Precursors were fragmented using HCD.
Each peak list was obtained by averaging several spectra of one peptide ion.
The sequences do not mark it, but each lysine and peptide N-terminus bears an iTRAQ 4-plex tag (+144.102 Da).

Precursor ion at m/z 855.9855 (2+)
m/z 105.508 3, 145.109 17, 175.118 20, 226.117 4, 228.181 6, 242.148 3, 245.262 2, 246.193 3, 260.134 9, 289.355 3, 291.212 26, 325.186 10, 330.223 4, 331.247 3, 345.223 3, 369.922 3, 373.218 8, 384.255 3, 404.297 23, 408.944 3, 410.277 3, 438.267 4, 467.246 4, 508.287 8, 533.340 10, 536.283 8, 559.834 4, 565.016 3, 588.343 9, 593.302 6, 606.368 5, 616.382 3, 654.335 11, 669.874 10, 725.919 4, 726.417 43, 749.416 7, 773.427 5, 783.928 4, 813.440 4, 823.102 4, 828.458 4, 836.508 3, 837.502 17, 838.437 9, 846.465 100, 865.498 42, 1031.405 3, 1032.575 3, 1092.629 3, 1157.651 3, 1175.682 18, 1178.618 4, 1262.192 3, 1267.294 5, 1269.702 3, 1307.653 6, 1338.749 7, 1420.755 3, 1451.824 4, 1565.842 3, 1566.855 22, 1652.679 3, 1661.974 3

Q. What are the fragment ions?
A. 145.109 = whole tag, 260.134 = b1, 291.212 = y1, 330.223 = int GK, 345.223 = a2, 373.218 = b2, 404.297 = y2, 508.287 = a3, 533.340 = y3, 536.283 = b3, 559.834 = y7++, 588.343 = y8++, 593.302 = b4, 606.368 = int LYGK, 654.335 = b9++, 669.874 = y9++, 726.417 = y10++, 749.416 = y5, 828.458 = y6-H2O, 837.502 = a5, 846.465 = y6, 865.498 = b5, 1175.682 = y8, 1178.618 = b8, 1307.653 = b9, 1338.749 = y9, 1420.755 = b10, 1451.824 = y10

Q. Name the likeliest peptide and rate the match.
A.
1. DLYGKPSEELK, almost certain